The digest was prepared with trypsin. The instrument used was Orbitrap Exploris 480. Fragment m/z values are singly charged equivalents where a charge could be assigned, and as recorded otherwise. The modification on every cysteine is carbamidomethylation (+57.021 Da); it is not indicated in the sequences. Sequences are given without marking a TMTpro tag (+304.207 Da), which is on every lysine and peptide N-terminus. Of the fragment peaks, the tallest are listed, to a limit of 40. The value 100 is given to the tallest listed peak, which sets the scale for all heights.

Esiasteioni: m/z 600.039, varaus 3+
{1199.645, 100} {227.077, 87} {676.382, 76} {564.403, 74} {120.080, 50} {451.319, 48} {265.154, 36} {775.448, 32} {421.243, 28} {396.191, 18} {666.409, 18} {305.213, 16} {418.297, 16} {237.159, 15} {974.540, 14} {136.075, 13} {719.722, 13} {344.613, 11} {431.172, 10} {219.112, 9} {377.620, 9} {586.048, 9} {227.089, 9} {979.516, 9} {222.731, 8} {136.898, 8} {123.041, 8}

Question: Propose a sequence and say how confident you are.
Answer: LEEVQAFLLK (confident)

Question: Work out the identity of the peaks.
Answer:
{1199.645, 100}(unassigned) {227.077, 87}(unassigned) {676.382, 76}(b3) {564.403, 74}(y2) {120.080, 50}(immonium F) {451.319, 48}(y1) {265.154, 36}(unassigned) {775.448, 32}(b4) {421.243, 28}(unassigned) {396.191, 18}(unassigned) {666.409, 18}(unassigned) {305.213, 16}(cleaved tag) {418.297, 16}(b1) {237.159, 15}(unassigned) {974.540, 14}(b6) {136.075, 13}(unassigned) {719.722, 13}(unassigned) {344.613, 11}(unassigned) {431.172, 10}(unassigned) {219.112, 9}(AF internal) {377.620, 9}(unassigned) {586.048, 9}(unassigned) {227.089, 9}(unassigned) {979.516, 9}(unassigned) {222.731, 8}(unassigned) {136.898, 8}(unassigned) {123.041, 8}(unassigned)

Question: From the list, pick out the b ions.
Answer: b1, b3, b4 and b6.